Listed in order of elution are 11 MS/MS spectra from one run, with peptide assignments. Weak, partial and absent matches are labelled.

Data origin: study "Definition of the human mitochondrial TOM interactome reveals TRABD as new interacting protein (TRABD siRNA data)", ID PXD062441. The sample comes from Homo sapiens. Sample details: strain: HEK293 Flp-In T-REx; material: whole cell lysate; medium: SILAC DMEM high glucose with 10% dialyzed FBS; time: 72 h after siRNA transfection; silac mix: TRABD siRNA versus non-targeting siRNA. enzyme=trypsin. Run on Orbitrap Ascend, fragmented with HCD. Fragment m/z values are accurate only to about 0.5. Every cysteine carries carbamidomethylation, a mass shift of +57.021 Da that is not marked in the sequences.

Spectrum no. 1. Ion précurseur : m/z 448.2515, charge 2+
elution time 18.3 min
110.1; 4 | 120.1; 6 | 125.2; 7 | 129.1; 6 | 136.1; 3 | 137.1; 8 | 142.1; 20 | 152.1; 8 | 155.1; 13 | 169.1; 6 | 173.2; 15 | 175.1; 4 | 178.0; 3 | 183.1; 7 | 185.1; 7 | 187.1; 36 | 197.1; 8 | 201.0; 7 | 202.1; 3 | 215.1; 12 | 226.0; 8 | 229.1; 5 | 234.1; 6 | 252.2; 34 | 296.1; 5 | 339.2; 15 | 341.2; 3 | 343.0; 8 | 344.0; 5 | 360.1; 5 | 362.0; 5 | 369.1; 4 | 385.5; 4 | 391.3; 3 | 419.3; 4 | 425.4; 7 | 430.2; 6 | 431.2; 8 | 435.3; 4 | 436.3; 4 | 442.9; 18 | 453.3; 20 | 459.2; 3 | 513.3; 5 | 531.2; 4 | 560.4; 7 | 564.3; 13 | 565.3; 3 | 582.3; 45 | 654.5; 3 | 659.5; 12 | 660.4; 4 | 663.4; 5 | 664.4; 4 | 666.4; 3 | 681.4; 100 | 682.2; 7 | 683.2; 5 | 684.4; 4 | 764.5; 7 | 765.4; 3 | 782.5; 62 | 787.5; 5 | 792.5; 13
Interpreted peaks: {"681.4": "y6", "782.5": "y7", "582.3": "y5", "187.1": "a2", "252.2": "y2", "453.3": "y4", "339.2": "y3", "564.3": "y5-H2O", "155.1": "y1", "215.1": "b2", "197.1": "b2-H2O", "137.1": "y1-H2O", "682.2": "y6 M+1", "663.4": "y6-H2O", "435.3": "y4-H2O"}
Candidate peptides: {"LTVENSPK(+8.01)": "almost certain"}
Cleavages seen: 7 of 7 | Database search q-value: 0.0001

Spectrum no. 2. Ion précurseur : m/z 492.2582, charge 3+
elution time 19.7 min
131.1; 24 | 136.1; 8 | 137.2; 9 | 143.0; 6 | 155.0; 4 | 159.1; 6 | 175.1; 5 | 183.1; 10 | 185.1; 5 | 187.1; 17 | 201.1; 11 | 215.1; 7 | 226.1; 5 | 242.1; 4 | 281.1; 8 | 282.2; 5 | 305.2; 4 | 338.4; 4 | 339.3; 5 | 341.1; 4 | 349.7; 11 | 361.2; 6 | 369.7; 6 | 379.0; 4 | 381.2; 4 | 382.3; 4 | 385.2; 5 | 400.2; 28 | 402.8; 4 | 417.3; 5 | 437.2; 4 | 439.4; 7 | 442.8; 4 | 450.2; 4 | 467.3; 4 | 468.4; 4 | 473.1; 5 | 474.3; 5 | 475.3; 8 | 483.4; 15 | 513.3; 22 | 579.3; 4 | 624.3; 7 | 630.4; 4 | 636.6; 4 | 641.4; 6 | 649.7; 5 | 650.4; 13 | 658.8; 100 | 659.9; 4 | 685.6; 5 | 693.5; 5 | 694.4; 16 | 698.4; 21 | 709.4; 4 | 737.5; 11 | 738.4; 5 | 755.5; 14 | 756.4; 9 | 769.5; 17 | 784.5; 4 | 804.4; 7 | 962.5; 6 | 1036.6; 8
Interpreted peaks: {"658.8": "y14^2+", "400.2": "y4", "131.1": "a2", "513.3": "y5", "694.4": "y15^2+", "737.5": "b9", "137.2": "b4^2+", "1036.6": "y11", "439.4": "b5", "962.5": "b11", "159.1": "b2", "641.4": "y6", "185.1": "y1", "630.4": "y13^2+", "242.1": "y2"}
Candidate peptides: {"SAGGR(+10.01)PGSGPQLGTGR(+10.01)": "almost certain"}
Cleavages seen: 11 of 15 | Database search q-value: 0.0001

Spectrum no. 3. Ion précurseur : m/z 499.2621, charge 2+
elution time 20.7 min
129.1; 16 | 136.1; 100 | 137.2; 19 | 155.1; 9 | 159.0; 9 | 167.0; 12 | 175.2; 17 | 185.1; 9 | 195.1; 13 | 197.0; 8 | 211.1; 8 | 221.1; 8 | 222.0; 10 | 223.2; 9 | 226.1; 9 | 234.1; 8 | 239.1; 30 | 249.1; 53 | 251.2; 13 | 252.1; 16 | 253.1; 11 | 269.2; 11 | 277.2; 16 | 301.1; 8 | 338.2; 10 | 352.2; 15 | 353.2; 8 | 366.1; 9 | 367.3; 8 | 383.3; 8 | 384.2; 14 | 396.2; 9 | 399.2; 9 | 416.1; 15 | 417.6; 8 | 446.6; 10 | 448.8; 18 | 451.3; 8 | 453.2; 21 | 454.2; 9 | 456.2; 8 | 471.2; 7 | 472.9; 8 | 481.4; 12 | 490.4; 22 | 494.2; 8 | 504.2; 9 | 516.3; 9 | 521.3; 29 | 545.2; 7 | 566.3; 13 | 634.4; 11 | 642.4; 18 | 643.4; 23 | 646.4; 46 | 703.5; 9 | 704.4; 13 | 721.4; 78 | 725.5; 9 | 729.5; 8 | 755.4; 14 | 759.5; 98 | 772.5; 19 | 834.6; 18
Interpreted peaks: {"721.4": "y6", "249.1": "a2", "521.3": "y4", "490.4": "precursor-H2O^2+", "834.6": "y7", "277.2": "b2", "384.2": "y3", "251.2": "y2-H2O", "704.4": "y6-NH3", "269.2": "y2", "634.4": "y5", "155.1": "y1", "729.5": "b6"}
Candidate peptides: {"YLSLHDNK(+8.01)": "almost certain"}
Cleavages seen: 7 of 7 | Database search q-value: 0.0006

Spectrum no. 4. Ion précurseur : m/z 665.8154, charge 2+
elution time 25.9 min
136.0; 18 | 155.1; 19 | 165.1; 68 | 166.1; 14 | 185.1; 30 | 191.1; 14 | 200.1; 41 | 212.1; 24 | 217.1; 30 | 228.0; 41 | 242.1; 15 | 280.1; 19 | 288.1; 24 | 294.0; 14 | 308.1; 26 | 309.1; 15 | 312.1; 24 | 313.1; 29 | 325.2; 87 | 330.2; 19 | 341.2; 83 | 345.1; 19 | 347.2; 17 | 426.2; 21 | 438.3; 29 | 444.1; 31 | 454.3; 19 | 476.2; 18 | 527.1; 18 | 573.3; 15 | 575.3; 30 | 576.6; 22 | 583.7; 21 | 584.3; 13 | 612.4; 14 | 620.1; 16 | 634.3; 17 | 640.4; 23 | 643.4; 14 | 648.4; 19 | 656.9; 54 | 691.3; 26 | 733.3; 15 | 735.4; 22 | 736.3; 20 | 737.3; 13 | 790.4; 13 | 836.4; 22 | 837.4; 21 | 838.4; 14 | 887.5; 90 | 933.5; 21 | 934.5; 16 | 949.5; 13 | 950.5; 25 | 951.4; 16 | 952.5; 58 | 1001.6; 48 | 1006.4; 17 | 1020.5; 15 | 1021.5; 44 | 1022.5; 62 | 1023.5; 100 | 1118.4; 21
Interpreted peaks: {"887.5": "y7", "656.9": "precursor-H2O^2+", "1001.6": "y8", "444.1": "b3 or y7^2+", "185.1": "y1", "313.1": "b2-NH3", "691.3": "y5", "640.4": "b5", "426.2": "b3-H2O", "330.2": "b2", "476.2": "y3", "612.4": "a5", "584.3": "y9^2+", "790.4": "y6"}
Candidate peptides: {"YR(+10.01)NPVSQCMR(+10.01)": "almost certain"}
Cleavages seen: 7 of 9 | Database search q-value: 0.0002

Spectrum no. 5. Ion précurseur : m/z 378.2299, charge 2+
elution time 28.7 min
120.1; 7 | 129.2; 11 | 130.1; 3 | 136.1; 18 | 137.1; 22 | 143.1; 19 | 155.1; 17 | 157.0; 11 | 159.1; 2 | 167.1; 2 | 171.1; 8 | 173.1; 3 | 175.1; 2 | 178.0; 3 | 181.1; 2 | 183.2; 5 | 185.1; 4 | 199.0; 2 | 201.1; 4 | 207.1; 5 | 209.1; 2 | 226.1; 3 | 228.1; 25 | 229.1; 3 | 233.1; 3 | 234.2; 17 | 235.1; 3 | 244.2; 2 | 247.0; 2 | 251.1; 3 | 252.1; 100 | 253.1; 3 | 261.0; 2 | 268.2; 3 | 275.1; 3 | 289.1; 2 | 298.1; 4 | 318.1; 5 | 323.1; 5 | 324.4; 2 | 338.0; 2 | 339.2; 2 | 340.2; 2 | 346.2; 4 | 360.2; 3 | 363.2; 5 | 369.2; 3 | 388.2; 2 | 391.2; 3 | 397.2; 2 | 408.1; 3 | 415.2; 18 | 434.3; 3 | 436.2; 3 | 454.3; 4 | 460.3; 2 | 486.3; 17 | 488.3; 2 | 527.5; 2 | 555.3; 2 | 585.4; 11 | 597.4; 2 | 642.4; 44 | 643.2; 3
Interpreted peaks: {"252.1": "y2", "642.4": "y6", "137.1": "y1-H2O", "143.1": "a2", "136.1": "imm(Y)", "415.2": "y3", "234.2": "y2-H2O", "155.1": "y1", "486.3": "y4", "585.4": "y5", "171.1": "b2", "643.2": "y6 M+1", "397.2": "y3-H2O"}
Candidate peptides: {"LGVAYPK(+8.01)": "almost certain"}
Cleavages seen: 6 of 6 | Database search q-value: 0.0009

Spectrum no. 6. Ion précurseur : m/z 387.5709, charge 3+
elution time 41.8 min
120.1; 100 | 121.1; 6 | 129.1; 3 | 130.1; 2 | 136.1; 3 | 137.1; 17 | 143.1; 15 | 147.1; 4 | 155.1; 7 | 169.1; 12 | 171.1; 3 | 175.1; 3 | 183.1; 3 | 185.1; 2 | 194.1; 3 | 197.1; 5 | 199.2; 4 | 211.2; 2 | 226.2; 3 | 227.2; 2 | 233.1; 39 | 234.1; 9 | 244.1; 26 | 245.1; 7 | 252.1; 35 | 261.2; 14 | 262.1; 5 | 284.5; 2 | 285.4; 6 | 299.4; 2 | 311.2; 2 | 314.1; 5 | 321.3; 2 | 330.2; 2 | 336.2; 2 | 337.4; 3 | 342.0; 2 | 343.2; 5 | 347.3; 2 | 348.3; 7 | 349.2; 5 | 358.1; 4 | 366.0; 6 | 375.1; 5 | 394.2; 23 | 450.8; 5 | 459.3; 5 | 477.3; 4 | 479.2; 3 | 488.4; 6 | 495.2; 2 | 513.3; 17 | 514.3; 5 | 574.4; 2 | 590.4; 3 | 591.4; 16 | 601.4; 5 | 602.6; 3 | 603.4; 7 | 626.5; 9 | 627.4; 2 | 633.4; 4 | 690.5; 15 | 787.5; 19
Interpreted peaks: {"120.1": "imm(F)", "233.1": "a2", "244.1": "b2-NH3", "394.2": "y7^2+", "787.5": "y7", "137.1": "y1-H2O", "591.4": "y5", "690.5": "y6", "261.2": "b2", "155.1": "y1", "348.3": "y3", "450.8": "y8^2+", "459.3": "y4-H2O", "477.3": "y4"}
Candidate peptides: {"FILPVNEGK(+8.01)K(+8.01)": "almost certain"}
Cleavages seen: 7 of 9 | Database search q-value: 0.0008

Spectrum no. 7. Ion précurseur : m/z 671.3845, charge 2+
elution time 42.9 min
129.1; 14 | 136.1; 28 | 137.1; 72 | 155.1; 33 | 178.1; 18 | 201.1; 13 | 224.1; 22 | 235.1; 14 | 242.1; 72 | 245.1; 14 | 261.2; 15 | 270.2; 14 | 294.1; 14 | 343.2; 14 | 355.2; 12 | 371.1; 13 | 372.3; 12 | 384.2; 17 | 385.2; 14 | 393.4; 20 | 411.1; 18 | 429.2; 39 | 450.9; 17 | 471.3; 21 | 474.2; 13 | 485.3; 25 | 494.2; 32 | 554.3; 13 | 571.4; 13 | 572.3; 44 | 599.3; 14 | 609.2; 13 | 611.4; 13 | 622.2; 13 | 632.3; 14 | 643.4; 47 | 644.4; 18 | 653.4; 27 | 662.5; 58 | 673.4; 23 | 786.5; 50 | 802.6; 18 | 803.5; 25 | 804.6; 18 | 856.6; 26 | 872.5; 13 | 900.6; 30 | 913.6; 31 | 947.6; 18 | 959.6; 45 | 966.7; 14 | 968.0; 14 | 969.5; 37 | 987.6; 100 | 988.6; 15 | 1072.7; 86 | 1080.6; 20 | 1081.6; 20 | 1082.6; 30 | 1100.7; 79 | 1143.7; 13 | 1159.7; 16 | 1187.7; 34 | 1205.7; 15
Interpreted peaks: {"987.6": "b8", "1100.7": "b9", "137.1": "y1-H2O", "242.1": "y2", "662.5": "precursor-H2O^2+", "786.5": "b6", "429.2": "b3", "969.5": "b8-H2O", "1187.7": "b10", "155.1": "y1", "494.2": "b8^2+", "913.6": "y8", "900.6": "b7", "673.4": "b5", "450.9": "b7^2+", "1159.7": "a10", "988.6": "b8 M+1", "245.1": "b2-H2O", "872.5": "a7", "355.2": "y3"}
Candidate peptides: {"YVR(+10.01)PFLNSISK(+8.01)": "almost certain"}
Cleavages seen: 7 of 10 | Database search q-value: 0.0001

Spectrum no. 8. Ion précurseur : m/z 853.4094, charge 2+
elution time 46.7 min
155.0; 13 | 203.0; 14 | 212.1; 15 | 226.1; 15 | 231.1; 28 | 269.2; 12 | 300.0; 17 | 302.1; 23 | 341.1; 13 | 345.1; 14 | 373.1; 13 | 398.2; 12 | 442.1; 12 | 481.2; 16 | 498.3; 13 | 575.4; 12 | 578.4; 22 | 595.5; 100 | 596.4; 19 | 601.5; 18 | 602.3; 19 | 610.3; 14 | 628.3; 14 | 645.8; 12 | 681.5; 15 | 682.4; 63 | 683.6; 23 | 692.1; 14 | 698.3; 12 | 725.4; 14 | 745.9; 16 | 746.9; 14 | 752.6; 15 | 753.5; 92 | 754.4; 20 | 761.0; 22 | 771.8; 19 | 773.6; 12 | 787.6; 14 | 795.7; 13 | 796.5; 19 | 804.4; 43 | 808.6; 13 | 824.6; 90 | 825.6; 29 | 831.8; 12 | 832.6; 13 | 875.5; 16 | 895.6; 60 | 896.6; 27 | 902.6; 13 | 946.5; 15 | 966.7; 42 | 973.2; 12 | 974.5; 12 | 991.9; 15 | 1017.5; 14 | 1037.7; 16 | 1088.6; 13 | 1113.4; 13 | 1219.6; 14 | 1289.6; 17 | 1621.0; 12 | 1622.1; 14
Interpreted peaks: {"1289.6": "y11", "300.0": "b3-H2O", "212.1": "y2", "155.0": "y1", "1088.6": "y9", "698.3": "y6"}
Candidate peptides: {"YPGVSNYQVEEDIGK(+8.01)": "about even"}

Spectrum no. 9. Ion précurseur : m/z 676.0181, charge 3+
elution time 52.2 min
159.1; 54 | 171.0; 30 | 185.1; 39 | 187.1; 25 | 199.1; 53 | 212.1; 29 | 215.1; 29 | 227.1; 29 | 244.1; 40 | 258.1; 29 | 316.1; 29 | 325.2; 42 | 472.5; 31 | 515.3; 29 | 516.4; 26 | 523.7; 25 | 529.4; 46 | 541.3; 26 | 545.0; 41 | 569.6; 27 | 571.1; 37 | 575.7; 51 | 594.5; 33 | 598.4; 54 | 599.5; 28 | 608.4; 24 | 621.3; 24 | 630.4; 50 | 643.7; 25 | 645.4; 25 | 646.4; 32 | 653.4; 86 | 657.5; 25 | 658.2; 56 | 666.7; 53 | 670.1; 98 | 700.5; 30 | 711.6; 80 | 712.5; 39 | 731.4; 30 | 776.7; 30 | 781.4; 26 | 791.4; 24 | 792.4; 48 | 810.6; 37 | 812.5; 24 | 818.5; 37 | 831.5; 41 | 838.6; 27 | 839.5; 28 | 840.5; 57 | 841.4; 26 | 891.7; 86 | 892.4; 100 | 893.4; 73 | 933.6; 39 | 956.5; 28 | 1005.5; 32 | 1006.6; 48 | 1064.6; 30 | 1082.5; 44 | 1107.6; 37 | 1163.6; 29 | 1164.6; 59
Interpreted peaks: -
Candidate peptides: no peptide assigned

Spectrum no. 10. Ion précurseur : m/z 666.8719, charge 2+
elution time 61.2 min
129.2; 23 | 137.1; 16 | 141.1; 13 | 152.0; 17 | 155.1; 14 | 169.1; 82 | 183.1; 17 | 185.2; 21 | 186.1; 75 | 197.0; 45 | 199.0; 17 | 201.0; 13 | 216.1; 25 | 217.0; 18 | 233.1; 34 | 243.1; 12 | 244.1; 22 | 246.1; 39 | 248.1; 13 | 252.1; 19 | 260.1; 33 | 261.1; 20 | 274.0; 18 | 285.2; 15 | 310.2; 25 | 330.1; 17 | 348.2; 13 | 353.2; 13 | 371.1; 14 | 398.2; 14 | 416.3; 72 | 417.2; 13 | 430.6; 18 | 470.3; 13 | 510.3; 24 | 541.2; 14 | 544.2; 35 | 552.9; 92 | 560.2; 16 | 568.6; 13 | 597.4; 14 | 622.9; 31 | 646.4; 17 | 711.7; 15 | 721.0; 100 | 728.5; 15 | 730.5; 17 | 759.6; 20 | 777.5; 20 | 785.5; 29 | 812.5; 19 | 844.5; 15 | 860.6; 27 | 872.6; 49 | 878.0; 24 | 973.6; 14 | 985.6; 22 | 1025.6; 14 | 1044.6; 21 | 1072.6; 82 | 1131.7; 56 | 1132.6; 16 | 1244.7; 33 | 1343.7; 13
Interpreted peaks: {"1072.6": "y10", "872.6": "y8", "233.1": "a2", "785.5": "y7", "985.6": "y9", "185.2": "y1", "728.5": "y6", "348.2": "b3"}
Candidate peptides: {"IFSLSGTLETVR(+10.01)": "highly likely"}
Cleavages seen: 6 of 11 | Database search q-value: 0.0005

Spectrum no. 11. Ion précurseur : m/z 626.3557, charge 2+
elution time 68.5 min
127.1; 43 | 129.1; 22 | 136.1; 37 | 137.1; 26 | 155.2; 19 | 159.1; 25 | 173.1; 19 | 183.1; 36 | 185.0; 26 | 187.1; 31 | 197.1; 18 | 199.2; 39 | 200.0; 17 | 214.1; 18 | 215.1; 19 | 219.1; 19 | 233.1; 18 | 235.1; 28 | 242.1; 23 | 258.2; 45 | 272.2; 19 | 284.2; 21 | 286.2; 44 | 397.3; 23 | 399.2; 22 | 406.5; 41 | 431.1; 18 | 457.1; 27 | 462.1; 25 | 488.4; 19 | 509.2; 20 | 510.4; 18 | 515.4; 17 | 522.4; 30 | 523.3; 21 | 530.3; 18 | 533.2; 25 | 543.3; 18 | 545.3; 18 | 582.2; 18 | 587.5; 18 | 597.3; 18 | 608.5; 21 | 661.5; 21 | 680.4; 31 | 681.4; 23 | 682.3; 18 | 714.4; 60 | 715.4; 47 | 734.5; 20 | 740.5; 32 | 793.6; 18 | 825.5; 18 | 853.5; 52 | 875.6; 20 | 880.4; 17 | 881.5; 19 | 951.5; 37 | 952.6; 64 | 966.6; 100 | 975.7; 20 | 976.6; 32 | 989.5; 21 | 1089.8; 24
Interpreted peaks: {"966.6": "y8", "853.5": "y7", "258.2": "a2", "286.2": "b2", "740.5": "y6", "159.1": "imm(W)", "397.3": "y3", "399.2": "b3", "284.2": "y2", "608.5": "y5-NH3", "155.2": "y1"}
Candidate peptides: {"VWLIDDILEK(+8.01)": "almost certain"}
Cleavages seen: 6 of 9 | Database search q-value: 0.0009